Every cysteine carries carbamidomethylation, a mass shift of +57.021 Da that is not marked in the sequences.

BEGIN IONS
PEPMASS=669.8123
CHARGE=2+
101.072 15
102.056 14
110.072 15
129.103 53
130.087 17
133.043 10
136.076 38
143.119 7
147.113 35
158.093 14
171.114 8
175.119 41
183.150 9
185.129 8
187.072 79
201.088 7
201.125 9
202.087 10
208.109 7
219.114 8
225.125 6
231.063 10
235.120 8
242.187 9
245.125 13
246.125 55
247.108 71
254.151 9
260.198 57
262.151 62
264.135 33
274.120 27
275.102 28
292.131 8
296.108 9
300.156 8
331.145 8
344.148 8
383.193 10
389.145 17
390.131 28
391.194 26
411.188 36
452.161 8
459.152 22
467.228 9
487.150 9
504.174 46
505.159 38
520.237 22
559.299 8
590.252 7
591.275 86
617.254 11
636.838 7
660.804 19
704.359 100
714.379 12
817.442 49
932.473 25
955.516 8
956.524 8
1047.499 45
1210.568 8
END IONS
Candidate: QYDDILAEESR
Match confidence: almost certain, 99%
Formula: C56H87N15O23; Precursor mass error: +0.1 ppm; Backbone bonds with an ion: 10 of 10; Protein's organism: Neurospora crassa; Measured neutral mass: 1337.610 Da; Residues whose order the peaks leave open: none
Annotation: a1 (101.072); E immonium (102.056); Y immonium (136.076); y1-NH3 (158.093); y1 (175.119); internal LA (185.129); internal AE (201.088); internal DD (231.063); y2-NH3 (245.125); y2 (262.151); a2 (264.135); b2-H2O (274.120); b2-NH3 (275.102); b2 (292.131); internal DDI (344.148); b3-H2O (389.145); b3-NH3 (390.131); y3 (391.194); b4-H2O (504.174); b4-NH3 (505.159); y4 (520.237); y5 (591.275); b5-H2O (617.254); parent-H2O^2 (660.804); y6 (704.359); y7 (817.442); y8 (932.473); y9 (1047.499); y10 (1210.568)

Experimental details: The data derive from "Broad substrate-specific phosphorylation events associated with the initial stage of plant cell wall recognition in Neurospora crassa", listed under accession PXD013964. Derived from Neurospora crassa. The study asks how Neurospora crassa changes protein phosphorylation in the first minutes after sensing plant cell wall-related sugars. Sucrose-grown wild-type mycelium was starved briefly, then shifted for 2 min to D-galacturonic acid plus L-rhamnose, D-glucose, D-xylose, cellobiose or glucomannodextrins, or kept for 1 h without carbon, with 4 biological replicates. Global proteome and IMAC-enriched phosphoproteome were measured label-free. Sample details: strain: FGSC 2489; genotype: wild type; medium: Vogel's salts, pre-grown on 2% sucrose; treatment: D-xylose; dose: 2 mM; time: 2 minute. Digest: trypsin. What were the spectra measured on? Q Exactive.